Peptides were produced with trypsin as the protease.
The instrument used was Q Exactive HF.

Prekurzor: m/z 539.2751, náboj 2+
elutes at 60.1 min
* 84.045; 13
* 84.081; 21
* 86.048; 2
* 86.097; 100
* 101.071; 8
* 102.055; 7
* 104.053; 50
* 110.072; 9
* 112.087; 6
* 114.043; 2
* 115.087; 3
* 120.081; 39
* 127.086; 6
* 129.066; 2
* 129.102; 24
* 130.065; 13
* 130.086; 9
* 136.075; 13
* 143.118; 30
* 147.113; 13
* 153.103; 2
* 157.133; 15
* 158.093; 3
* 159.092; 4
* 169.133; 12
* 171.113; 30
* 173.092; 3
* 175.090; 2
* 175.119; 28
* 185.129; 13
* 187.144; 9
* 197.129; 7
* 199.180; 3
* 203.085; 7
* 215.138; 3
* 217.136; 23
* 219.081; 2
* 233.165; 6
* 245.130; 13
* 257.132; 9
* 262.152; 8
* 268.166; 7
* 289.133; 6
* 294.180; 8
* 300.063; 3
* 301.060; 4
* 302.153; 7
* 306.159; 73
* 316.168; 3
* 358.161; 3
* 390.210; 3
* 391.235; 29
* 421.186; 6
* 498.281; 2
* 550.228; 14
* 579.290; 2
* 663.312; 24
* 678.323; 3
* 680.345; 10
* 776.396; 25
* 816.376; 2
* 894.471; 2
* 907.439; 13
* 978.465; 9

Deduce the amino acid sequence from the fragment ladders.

Precursor (2+) at m/z 539.2751: neutral mass 1076.536 Da.

y series, read from the C-terminus, beginning at water plus a proton (19.018):
y1 175.119: +156.101 = R
y2 306.159: +131.040 = M
y3 421.186: +115.027 = D
y4 550.228: +129.042 = E
y5 663.312: +113.084 = L/I
y6 776.396: +113.084 = L/I
y7 907.439: +131.043 = M
y8 978.465: +71.026 = A
From the final y ion to the full peptide (MH+): 99.08 = V

b ladder, read from the N-terminal end, beginning with a proton (1.007):
b2 171.113: +170.106 = a gap, perhaps A + V, or G + L/I
b3 302.153: +131.040 = M

The matched sequence, VAMLIEDMR, has a theoretical mass of 1076.536 Da. The ladders do not distinguish L from I.

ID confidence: very high, 99%
Annotation: y1 +R at 175.119, y2 +M at 306.159, y3 +D at 421.186, y4 +E at 550.228, y5 +I at 663.312, y6 +L at 776.396, y7 +M at 907.439, y8 +A at 978.465, b2 +VA at 171.113, b3 +M at 302.153, y1-NH3 at 158.093, y2-NH3 at 289.133, b2-H2O at 153.103, a2 at 143.118, int(AM-CO) at 175.090, int(AM) at 203.085, int(ML-CO) at 217.136, int(ML) at 245.130, int(AML) at 316.168, int(IED) at 358.161, Imm-E-H2O at 84.045, Imm-L/I at 86.097, Imm-E at 102.055, Imm-M at 104.053, Imm-R-NH3 at 112.087